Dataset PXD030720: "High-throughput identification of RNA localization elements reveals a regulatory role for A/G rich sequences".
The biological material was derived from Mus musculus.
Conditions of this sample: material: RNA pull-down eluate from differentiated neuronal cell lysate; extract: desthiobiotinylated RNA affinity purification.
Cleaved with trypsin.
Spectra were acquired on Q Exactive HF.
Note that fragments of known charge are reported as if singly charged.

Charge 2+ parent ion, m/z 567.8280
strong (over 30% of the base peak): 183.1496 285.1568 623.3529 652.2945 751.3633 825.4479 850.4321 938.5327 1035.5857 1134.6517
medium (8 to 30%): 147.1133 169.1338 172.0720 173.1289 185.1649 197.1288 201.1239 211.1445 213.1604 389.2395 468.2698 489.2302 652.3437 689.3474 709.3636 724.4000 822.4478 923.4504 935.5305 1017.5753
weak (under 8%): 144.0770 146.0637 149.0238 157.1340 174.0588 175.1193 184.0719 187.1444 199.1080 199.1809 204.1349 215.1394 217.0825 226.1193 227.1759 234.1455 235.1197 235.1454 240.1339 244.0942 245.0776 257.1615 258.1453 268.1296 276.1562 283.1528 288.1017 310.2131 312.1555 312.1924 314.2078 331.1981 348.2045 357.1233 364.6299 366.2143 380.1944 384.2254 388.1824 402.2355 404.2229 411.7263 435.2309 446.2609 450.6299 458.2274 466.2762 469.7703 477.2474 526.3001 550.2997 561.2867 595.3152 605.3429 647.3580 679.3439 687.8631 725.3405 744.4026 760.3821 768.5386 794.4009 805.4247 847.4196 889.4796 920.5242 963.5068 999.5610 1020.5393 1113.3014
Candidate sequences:
1) VPLTTPHLEK, high
Formula: C52H87N13O15
Mass error: -2.7 ppm
Intensity explained: 43%
Bonds covered: 9 of 9
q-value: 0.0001
Taxon: Mus musculus
Neutral mass: 1133.641 Da
Peaks accounted for:
- y1, 147.1133
- y2, 276.1562
- y3, 389.2395
- y4, 526.3001
- y5, 623.3529
- y6, 724.4000
- y7, 825.4479
- y8, 938.5327
- y8++, 469.7703
- y9, 1035.5857
- b2, 197.1288
- b3, 310.2131
- y2-H2O, 258.1453
- y5-H2O, 605.3429
- y7-H2O++, 404.2229
- y8-H2O, 920.5242
- y9-H2O, 1017.5753
- a2, 169.1338
- p, 1134.6517
- PLT internal, 312.1924
- PHL internal, 348.2045
- HLE internal, 380.1944
- PHLE internal, 477.2474